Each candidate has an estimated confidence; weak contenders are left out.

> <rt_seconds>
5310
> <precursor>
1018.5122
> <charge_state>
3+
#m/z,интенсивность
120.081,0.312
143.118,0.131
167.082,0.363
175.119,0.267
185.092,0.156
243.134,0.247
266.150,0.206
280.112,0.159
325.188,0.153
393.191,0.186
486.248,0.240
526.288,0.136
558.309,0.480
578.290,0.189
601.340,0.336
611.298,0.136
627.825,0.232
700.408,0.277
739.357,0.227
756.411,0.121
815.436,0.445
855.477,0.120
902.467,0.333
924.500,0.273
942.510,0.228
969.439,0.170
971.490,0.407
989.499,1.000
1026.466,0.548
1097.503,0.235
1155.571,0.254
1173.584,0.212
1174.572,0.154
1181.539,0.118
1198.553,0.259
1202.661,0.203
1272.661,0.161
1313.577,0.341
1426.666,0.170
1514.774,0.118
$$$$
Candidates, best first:
- (tmt)-EIEVDSSPSVLEILDTAGTEQFASMR (confidence 99%)
Monoisotopic mass: 3052.5114 Da; Mass error: +1.1 ppm; Cleavages seen: 18 of 25; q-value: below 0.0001; Observed mass: 3052.515 Da
Matched peaks: 120.08 is Imm-F | 167.08 is int SP-H2O | 175.12 is y1 | 185.09 is int SP | 243.13 is int IE | 393.19 is y3 | 526.29 is int PSVLE | 601.34 is b3 | 611.30 is y5 | 700.41 is b4 | 739.36 is y6 | 815.44 is b5 | 902.47 is b6 | 969.44 is y8 | 971.49 is b7-H2O | 989.50 is b7 | 1026.47 is y9 | 1097.50 is y10 | 1155.57 is b9-H2O | 1173.58 is b9 | 1198.55 is y11 | 1272.66 is b10 | 1313.58 is y12 | 1426.67 is y13 | 1514.77 is b12

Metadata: The biological source of the sample is Homo sapiens. The study asks how N-glycosylation and ER quality control factors limit plasma membrane trafficking of PMP22 and its Charcot-Marie-Tooth disease variants. Myc-tagged wild type, glycosylation-deficient N41Q and unstable L16P PMP22 were expressed in HEK293 cells and co-immunoprecipitated with anti-myc beads; interacting proteins were quantified by TMT 6-plex against mock (untagged) controls. Recorded for this sample: strain: HEK293; material: cell lysate; treatment: anti-myc co-immunoprecipitation (PMP22 bait); extract: anti-myc immunoprecipitate; method: TMT 6-plex, MudPIT LC-MS/MS. Proteins were cut into peptides with trypsin. How were the ions fragmented? By HCD.